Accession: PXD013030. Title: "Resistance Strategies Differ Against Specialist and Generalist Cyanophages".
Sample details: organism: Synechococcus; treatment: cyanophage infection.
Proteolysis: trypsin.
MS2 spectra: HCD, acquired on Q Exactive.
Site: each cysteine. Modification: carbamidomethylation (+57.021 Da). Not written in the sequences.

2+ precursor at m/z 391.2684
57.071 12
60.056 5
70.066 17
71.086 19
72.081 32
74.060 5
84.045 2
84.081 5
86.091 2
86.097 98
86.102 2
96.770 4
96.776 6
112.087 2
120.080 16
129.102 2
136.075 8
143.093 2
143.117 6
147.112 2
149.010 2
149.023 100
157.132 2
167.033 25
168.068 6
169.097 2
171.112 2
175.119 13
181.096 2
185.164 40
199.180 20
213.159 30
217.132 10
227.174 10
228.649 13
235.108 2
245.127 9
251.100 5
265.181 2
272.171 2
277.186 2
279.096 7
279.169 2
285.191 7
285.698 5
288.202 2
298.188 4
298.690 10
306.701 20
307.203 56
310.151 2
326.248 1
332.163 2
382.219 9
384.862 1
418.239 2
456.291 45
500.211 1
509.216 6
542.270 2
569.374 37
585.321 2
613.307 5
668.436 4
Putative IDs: {"LVLPALR": "98%"}
PTMs: none
Elemental formula: C37H68N10O8
Matched intensity: 44%
Backbone bonds with an ion: 5 of 6
Observed mass: 780.522 Da
Order not shown by the fragments: P4-A5
Annotated peaks:
70.066 P immonium
72.081 V immonium
86.097 L/I immonium
112.087 R-NH3 immonium
169.097 int. PA
175.119 y1
185.164 a2
213.159 b2
228.649 y4++
285.191 y5++
288.202 y2
456.291 y4
569.374 y5
668.436 y6